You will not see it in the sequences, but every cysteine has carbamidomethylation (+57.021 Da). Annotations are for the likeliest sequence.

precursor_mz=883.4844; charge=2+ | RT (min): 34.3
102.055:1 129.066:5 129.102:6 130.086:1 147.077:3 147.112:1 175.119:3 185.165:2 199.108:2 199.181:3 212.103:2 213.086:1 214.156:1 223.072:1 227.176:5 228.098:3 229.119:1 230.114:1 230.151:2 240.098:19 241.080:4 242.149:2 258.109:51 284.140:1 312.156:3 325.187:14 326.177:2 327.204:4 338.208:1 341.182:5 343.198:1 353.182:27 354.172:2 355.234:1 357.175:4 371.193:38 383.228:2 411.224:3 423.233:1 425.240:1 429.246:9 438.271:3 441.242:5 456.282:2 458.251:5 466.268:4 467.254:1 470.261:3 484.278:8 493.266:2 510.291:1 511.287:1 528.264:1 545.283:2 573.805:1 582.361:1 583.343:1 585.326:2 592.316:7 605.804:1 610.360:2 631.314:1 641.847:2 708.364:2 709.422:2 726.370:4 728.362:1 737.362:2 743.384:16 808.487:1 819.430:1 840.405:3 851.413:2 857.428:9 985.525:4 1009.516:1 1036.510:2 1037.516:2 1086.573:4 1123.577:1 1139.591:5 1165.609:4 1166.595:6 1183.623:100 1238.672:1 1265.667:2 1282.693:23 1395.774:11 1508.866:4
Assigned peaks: 175.119 y1 +R, 458.251 y3 +PW, 545.283 y4 +S, 743.384 y6 +PT, 857.428 y7 +N, 985.525 y8 +K, 493.266 y8^2+, 1086.573 y9 +T, 1183.623 y10 +P, 592.316 y10^2+, 1282.693 y11 +V, 641.847 y11^2+, 1395.774 y12 +I, 1508.866 y13 +I, 258.109 b2 +EQ, 371.193 b3 +I, 484.278 b4 +I, 583.343 b5 +V, 528.264 y4-17, 840.405 y7-17, 1165.609 y10-18, 1166.595 y10-17, 1265.667 y11-17, 240.098 b2-18, 241.080 b2-17, 353.182 b3-18, 466.268 b4-18, 467.254 b4-17, 102.055 a1, 230.114 a2, 343.198 a3, 456.282 a4, 199.108 int PT, 199.181 int II-28, 212.103 int NP, 214.156 int QI-28, 227.176 int II, 230.151 int TK, 242.149 int QI, 284.140 int PW, 327.204 int PTK, 355.234 int QII
Assignment: EQIIVPTKNPTSPWR [99%]
Elemental formula: C80H128N22O23
Calculated monoisotopic mass: 1764.9523 Da
Matched intensity: 76%
Bonds covered: 11 of 14
Neutral mass: 1764.954 Da
Order not shown by the fragments: E1-Q2, P10-T11, P13-W14

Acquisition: The sample: run type: standard. Tandem mass spectra were obtained by HCD. Material: synthetic peptides.